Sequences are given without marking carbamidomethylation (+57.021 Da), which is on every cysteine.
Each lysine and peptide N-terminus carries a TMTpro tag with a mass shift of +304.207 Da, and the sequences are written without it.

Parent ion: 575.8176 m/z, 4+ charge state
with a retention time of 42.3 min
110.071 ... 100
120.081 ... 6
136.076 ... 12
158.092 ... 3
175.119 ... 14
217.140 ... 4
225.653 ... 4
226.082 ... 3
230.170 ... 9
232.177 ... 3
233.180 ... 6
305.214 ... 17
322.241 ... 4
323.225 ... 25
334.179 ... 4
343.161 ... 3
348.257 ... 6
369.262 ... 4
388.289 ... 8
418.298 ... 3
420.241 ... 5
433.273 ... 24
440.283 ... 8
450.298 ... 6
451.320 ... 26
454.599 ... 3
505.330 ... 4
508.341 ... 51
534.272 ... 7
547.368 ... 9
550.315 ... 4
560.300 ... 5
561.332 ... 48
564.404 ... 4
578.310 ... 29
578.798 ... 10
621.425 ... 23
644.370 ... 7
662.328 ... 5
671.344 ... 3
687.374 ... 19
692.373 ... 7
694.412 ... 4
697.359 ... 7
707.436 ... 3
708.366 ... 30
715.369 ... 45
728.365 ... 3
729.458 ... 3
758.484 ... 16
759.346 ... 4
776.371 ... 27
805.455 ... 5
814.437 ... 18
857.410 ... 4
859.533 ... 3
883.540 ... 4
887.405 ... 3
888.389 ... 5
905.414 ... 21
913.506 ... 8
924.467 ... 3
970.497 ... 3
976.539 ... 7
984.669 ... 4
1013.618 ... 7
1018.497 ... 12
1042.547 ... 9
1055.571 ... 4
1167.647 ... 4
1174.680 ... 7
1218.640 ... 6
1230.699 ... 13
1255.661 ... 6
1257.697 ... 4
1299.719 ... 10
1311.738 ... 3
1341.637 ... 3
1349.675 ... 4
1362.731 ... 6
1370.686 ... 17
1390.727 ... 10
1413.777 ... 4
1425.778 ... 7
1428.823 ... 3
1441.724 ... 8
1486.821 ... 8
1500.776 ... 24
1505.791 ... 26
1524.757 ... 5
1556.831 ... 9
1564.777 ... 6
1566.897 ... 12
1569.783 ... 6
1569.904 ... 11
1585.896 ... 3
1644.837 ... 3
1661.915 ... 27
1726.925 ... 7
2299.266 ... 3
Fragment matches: y1 451.320, y2 508.341, y3 621.425, y4 758.484, y5 859.533, y11 1486.821, y12 1585.896, b1 420.241, b3 578.310, b4 715.369, b5 814.437, b6 913.506, b7 1042.547, b8^2+ 578.798, b9 1255.661, b10 1370.686, b11 1441.724, b3-18 560.300, b4-18 697.359, b12-18 1524.757, a3 550.315, a4 687.374, internal-VEN 343.161, imm(H) 110.071, intact tag 305.214
Rank 1: DGTHVVENVDATHIGK (confident)
Mods: only the fixed ones
Chemical formula: C87[13C]14H164N24[15N]4O32
Theoretical neutral mass: 2299.2418 Da
Matched intensity: 42%
Bond coverage: 14 of 15
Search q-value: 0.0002
Source protein: Coagulation factor XIII A chain (F13a1, O08619)
Location: 448-463
Stretches of unproven order: G2-T3

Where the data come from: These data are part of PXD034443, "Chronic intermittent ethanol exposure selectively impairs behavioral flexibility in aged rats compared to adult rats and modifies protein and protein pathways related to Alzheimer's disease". Organism: Rattus norvegicus. Conditions of this sample: material: hippocampus; time: aged (70 weeks old at start); tmt mix: ethanol gavage and water gavage rats; fraction: 17. Protease for the digest: trypsin. Mass spectrometer: Q Exactive HF.